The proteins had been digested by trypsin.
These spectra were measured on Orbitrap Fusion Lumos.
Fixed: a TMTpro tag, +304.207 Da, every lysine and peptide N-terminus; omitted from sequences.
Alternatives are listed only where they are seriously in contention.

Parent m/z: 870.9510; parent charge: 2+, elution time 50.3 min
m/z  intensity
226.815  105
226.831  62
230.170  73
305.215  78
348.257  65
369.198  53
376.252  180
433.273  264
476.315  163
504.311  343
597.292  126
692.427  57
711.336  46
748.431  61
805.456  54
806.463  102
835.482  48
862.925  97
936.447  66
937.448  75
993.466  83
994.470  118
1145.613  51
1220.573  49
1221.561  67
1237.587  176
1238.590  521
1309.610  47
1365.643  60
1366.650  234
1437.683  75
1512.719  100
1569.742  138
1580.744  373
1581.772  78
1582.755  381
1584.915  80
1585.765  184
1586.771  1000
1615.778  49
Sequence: AGAPFGPGANPMHGR
Est. probability: 99%
Matched intensity: 32%
Bond coverage: 8 of 14
Observed mass: 1739.887 Da
Explained peaks:
305.215: whole tag
348.257: a1
369.198: y3
376.252: b1
433.273: b2
476.315: a3
504.311: b3
597.292: y5
711.336: y6
748.431: b5
805.456: b6
936.447: y9
937.448: y9 iso1
993.466: y10
1220.573: y12-17
1237.587: y12
1365.643: y14